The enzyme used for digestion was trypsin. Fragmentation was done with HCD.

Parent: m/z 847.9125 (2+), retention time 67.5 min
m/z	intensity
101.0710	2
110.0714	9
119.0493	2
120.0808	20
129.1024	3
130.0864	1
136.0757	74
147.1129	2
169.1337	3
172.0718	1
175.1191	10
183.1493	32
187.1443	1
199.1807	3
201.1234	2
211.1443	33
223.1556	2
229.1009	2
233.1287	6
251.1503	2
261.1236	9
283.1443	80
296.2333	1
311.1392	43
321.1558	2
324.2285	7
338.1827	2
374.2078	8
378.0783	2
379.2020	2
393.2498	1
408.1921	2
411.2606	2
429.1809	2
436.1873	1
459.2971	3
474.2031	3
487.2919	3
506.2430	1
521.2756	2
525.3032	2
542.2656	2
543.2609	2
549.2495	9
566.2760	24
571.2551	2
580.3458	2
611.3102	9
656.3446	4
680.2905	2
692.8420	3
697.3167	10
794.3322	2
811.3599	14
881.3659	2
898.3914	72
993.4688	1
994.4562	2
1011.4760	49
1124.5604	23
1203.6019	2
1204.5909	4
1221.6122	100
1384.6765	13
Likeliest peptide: YFYPLISNMPMYR, high
Explained intensity: 94%; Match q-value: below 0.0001; Stretches of unproven order: Y1-F2, P10-M11
Fragment assignments:
120.0808 → imm. F
136.0757 → imm. Y
175.1191 → y1
183.1493 → internal-PL-28
201.1234 → internal-IS
211.1443 → internal-PL
229.1009 → internal-MP
233.1287 → internal-YP-28
261.1236 → internal-YP
283.1443 → a2
311.1392 → b2
321.1558 → y2-17
324.2285 → internal-PLI
338.1827 → y2
374.2078 → internal-YPL
408.1921 → internal-FYP
411.2606 → internal-PLIS
474.2031 → b3
487.2919 → internal-YPLI
506.2430 → y8^2
521.2756 → internal-FYPL
525.3032 → internal-PLISN
543.2609 → a4
549.2495 → y4-17
566.2760 → y4
571.2551 → b4
611.3102 → y10^2
656.3446 → internal-PLISNM
680.2905 → y5-17
692.8420 → y11^2
697.3167 → y5
794.3322 → y6-17
811.3599 → y6
881.3659 → y7-17
898.3914 → y7
993.4688 → y8-18
994.4562 → y8-17
1011.4760 → y8
1124.5604 → y9
1203.6019 → y10-18
1204.5909 → y10-17
1221.6122 → y10
1384.6765 → y11